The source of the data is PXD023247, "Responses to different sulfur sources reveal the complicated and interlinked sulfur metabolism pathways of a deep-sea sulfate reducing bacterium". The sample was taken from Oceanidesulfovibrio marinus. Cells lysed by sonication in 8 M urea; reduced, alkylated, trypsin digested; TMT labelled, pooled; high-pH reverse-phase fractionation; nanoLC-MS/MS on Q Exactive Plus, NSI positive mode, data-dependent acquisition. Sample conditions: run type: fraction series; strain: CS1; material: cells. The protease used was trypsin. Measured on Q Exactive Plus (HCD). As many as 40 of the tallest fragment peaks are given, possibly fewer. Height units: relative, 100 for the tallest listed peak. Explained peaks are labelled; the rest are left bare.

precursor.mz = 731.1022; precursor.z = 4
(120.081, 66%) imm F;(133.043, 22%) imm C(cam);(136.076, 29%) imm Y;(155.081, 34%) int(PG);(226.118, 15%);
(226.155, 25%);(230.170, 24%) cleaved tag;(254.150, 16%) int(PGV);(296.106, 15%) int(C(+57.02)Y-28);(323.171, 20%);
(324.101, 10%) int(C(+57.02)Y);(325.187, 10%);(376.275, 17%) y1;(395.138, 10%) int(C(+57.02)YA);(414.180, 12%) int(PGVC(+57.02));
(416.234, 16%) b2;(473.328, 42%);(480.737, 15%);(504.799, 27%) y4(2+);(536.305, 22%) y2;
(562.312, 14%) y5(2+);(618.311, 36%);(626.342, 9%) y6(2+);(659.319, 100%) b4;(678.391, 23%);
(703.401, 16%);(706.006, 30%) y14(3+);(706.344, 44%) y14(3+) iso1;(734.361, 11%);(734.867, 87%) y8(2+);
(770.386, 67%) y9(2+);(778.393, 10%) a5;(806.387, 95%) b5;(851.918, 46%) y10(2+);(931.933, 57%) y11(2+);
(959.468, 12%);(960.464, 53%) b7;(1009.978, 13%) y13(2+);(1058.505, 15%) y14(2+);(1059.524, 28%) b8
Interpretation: (+229.16)-AN(+0.98)QDFPGVC(+57.02)YAGC(+57.02)QDK(+229.16)DC(+57.02)K(+229.16) [0.95]
Mods: a TMT 6/10/11-plex tag on the N-terminus, deamidation on N2, carbamidomethylation on C9, carbamidomethylation on C13, a TMT 6/10/11-plex tag on K16, carbamidomethylation on C18 and a TMT 6/10/11-plex tag on K19
Elemental formula: C115[13C]12H196N29[15N]3O40S3
Calculated monoisotopic mass: 2920.3762 Da
Precursor error: +1.2 ppm
Explained intensity: 82%
Cleavages seen: 14 of 18
Organism: Oceanidesulfovibrio marinus
Stretches of unproven order: A1-N2, Q3-D4, G12-C13, K16-D17